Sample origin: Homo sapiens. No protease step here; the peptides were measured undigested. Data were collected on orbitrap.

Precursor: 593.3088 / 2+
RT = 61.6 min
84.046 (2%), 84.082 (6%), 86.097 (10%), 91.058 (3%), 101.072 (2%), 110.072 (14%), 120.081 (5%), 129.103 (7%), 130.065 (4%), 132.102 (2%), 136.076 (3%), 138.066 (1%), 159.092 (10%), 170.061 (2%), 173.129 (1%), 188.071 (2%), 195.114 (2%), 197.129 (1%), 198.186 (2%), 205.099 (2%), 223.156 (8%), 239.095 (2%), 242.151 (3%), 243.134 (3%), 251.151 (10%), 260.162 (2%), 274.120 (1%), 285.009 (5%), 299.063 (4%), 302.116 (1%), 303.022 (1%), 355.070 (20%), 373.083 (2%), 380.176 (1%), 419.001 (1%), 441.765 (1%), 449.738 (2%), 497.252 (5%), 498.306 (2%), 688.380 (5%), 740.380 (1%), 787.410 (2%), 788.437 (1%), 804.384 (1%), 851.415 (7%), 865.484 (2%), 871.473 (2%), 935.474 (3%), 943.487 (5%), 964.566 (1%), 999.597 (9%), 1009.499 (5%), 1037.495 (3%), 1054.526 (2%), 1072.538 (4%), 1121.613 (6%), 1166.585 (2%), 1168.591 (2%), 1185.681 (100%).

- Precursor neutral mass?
  Applying (m/z − 1.00728) × 2 yields 1184.603 Da.

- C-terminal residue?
  Leucine or isoleucine [L/I].

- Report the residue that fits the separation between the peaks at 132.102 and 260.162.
  The distance between the peaks is 128.060, which fits the residue mass of glutamine (Q), 128.059.

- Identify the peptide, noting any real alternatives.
  HLM(+15.99)VKDWQL
Posterior probability: 0.99

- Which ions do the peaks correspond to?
  132.102 = y(1) | 260.162 = y(2) | 788.437 = y(6) | 935.474 = y(7) | 251.151 = b(2) | 497.252 = b(4) | 740.380 = b(6) | 1054.526 = b(8) | 242.151 = y(2)-H2O | 243.134 = y(2)-NH3 | 871.473 = y(7)-CH4SO | 380.176 = b(3)-H2O | 1037.495 = b(8)-NH3 | 223.156 = a(2) | 84.046 = imm(Q-NH3) | 84.082 = imm(K-NH3) | 86.097 = imm(L/I) | 101.072 = imm(Q) | 110.072 = imm(H) | 159.092 = imm(W)